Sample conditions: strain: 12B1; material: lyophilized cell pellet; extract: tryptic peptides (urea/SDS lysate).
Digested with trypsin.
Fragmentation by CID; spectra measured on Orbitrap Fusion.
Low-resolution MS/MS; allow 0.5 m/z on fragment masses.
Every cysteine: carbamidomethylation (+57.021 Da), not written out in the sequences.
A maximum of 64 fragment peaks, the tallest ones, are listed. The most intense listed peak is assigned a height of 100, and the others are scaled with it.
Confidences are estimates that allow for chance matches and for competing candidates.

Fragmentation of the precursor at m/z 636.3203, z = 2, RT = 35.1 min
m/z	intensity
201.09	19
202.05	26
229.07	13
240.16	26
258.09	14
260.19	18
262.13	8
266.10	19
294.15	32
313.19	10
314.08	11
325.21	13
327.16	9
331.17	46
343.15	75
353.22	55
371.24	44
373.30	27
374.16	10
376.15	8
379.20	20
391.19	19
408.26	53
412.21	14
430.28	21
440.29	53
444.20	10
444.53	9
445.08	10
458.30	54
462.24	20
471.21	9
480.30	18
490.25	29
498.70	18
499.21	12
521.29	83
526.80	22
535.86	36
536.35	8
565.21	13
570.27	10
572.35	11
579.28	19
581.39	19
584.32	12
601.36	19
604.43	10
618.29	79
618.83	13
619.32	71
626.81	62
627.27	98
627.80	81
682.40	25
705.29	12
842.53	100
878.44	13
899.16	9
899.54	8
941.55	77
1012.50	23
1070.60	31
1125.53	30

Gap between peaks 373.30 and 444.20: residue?
The distance between the peaks is 70.90, which fits the residue mass of alanine (A), 71.04.

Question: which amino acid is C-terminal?
Lysine, i.e. K.

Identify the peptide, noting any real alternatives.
{"NSEVCTHALLK": 0.99}

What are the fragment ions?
{"202.05": "b(2)", "260.19": "y(2)", "313.19": "b(3)-H2O", "314.08": "b(3)-NH3", "331.17": "b(3)", "373.30": "y(3)", "374.16": "y(3) iso1", "412.21": "b(4)-H2O", "430.28": "b(4)", "444.20": "y(4)", "535.86": "y(9)^2", "579.28": "y(10)^2", "581.39": "y(5)", "627.27": "parent-H2O^2", "682.40": "y(6)", "842.53": "y(7)", "941.55": "y(8)", "1012.50": "b(9)", "1070.60": "y(9)", "1125.53": "b(10)"}